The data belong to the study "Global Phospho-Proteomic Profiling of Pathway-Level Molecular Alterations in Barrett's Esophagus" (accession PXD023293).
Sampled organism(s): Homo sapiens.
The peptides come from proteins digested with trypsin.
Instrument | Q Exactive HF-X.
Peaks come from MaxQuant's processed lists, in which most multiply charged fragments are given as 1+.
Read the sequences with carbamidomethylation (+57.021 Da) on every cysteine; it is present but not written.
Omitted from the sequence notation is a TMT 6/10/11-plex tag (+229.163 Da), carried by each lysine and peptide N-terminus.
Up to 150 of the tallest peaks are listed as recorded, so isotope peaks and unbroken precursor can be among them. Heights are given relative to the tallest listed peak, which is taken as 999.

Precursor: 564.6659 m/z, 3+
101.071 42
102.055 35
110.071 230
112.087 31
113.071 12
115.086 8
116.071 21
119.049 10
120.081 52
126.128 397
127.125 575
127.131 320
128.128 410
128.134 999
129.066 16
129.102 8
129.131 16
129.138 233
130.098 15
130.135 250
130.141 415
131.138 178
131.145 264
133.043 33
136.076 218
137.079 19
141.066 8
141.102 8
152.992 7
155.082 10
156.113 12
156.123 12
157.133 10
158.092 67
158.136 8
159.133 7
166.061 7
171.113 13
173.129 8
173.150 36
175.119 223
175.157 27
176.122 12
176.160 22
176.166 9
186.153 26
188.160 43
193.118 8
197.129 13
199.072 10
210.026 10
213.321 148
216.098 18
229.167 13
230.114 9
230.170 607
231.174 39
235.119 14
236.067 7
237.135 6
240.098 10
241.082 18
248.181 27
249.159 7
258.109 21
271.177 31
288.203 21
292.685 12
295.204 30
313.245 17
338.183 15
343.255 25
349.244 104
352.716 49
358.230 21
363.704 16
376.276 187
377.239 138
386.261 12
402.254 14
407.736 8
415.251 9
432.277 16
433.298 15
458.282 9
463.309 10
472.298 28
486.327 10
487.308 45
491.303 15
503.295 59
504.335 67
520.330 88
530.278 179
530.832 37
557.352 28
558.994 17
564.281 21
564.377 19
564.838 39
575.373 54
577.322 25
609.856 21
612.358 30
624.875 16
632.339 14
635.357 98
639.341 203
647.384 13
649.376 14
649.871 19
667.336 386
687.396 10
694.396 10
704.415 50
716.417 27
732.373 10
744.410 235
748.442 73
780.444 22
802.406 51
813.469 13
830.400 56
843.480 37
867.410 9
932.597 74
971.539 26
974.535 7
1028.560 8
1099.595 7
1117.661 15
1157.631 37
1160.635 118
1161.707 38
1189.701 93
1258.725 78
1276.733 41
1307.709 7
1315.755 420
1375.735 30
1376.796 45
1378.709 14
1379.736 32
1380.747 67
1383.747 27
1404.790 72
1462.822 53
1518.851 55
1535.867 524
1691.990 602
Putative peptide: FPTKQESQLR
Probability: 0.99
Elemental formula: C70[13C]8H128N18[15N]2O21; Explained intensity: 61%; Bonds covered: 9 of 9; Residues the ladder does not order: none
Peak labels:
  175.119 y1
  288.203 y2
  503.295 y4
  632.339 y5
  1117.661 y7
  609.856 y8++
  1315.755 y9
  377.239 b1
  932.597 b4
  530.832 b5++
  1189.701 b6
  1276.733 b7
  1404.790 b8
  158.092 y1-NH3
  271.177 y2-NH3
  649.376 y9-H2O++
  649.871 y9-NH3++
  1258.725 b7-H2O
  349.244 a1
  1161.707 a6
  1376.796 a8
  558.994 prec-NH3+++
  1691.990 prec
  716.417 internal TKQE
  813.469 internal PTKQE
  101.071 imm(Q)
  102.055 imm(E)
  112.087 imm(R-NH3)
  120.081 imm(F)
  230.170 tag ion
  126.128 reporter ion
  127.125 reporter ion
  127.131 reporter ion
  128.128 reporter ion
  128.134 reporter ion
  129.131 reporter ion
  129.138 reporter ion
  130.135 reporter ion
  130.141 reporter ion
  131.138 reporter ion
  131.145 reporter ion
  176.122 y1 isotope
  231.174 tag ion isotope